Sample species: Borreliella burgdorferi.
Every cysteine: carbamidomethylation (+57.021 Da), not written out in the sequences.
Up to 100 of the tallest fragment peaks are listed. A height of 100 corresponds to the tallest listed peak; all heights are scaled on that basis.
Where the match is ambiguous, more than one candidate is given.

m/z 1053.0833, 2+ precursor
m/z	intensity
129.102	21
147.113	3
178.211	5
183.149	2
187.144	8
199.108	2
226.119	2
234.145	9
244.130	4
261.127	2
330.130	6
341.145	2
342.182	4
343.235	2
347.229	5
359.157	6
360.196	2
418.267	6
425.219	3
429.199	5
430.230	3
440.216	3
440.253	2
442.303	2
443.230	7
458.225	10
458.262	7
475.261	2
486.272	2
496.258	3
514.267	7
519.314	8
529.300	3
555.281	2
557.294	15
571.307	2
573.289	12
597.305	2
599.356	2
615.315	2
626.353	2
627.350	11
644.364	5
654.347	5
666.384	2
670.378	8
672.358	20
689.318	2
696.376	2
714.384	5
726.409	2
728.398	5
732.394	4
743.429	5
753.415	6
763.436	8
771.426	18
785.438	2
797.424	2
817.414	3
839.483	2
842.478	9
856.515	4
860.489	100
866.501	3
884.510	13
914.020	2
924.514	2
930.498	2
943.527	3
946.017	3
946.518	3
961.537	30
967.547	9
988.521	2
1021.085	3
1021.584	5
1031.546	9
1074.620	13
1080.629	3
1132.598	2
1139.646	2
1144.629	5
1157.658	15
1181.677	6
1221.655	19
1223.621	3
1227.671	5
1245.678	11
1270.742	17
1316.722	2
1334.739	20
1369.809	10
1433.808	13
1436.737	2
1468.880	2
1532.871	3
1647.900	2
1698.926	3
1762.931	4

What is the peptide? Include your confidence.
TLKDDVVIM[+15.9949]ITPPFTALSK (prob. 99%)

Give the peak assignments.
{"129.102": "y(1)-H2O", "147.113": "y(1)", "187.144": "a(2)", "199.108": "internal TP", "234.145": "y(2)", "244.130": "internal KD", "261.127": "internal IM[+15.9949]", "330.130": "internal DDV", "342.182": "internal PPF", "343.235": "b(3)", "347.229": "y(3)", "359.157": "internal KDD", "360.196": "internal VIM[+15.9949]", "418.267": "y(4)", "429.199": "internal DDVV", "440.253": "b(4)-H2O", "443.230": "internal TPPF", "458.225": "internal KDDV", "458.262": "b(4)", "475.261": "internal IM[+15.9949]IT", "514.267": "internal PPFTA", "519.314": "y(5)", "529.300": "y(10)-NH3²⁺", "555.281": "b(5)-H2O", "573.289": "b(5)", "627.350": "internal PPFTAL", "644.364": "a(6)", "654.347": "b(6)-H2O", "666.384": "y(6)", "672.358": "b(6)", "743.429": "a(7)", "753.415": "b(7)-H2O", "763.436": "y(7)", "771.426": "b(7)", "842.478": "y(8)-H2O", "856.515": "a(8)", "860.489": "y(8)", "866.501": "b(8)-H2O", "884.510": "b(8)", "914.020": "y(17)-CH4SO²⁺", "943.527": "y(9)-H2O", "946.017": "y(17)²⁺", "946.518": "y(17)²⁺ isotope", "961.537": "y(9)", "967.547": "b(9)-CH4SO", "1021.085": "precursor-CH4SO²⁺", "1021.584": "precursor-CH4SO²⁺ isotope", "1031.546": "b(9)", "1074.620": "y(10)", "1080.629": "b(10)-CH4SO", "1144.629": "b(10)", "1157.658": "y(11)-CH4SO", "1181.677": "b(11)-CH4SO", "1221.655": "y(11)", "1227.671": "b(11)-H2O", "1245.678": "b(11)", "1270.742": "y(12)-CH4SO", "1316.722": "y(12)-H2O", "1334.739": "y(12)", "1369.809": "y(13)-CH4SO", "1433.808": "y(13)", "1468.880": "y(14)-CH4SO", "1532.871": "y(14)", "1647.900": "y(15)", "1698.926": "y(16)-CH4SO", "1762.931": "y(16)"}

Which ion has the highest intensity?
The peak at m/z 860.489 is y(8): the last 8 residues (PPFTALSK), charge 1+.

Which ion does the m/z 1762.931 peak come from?
Peak at m/z 1762.931, assigned y(16): the last 16 residues (DDVVIMITPPFTALSK), charge 1+.

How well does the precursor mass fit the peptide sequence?
The calculated m/z comes out at 1053.0818, for an error of +1.5 ppm.

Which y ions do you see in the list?
y1, y2, y3, y4, y5, y6, y7, y8, y9, y10, y11, y12, y13, y14, y15, y16 and y17.